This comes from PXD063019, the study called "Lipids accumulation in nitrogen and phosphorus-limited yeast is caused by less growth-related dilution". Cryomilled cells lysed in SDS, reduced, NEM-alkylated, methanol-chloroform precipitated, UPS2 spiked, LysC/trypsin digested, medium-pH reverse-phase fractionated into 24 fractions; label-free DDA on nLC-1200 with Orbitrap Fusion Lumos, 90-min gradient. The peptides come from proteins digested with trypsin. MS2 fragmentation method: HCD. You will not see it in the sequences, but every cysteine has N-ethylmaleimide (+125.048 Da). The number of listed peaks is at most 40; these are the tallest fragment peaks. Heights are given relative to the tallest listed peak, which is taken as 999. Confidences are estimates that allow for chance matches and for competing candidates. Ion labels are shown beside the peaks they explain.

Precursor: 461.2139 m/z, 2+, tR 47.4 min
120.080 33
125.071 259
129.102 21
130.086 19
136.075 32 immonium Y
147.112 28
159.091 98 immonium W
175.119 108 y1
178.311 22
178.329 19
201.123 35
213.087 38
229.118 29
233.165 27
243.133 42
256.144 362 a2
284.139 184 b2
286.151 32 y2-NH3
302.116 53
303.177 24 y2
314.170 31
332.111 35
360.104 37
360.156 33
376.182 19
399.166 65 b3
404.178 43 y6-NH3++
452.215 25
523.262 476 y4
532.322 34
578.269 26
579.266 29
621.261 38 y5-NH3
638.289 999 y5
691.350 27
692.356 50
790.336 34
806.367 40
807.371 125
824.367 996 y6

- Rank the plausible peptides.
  {"PWDGYQR": 0.98}

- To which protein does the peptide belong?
  Uncharacterized protein (FGENESH: predicted gene_14.268, A0A0K3CQ95, Rhodotorula toruloides), residues 22 to 28 (other genes whose proteins hold it: 3).

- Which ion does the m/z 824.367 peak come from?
  m/z 824.367 is y6: the last 6 residues (WDGYQR), charge 1+.

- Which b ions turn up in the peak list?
  b2 and b3.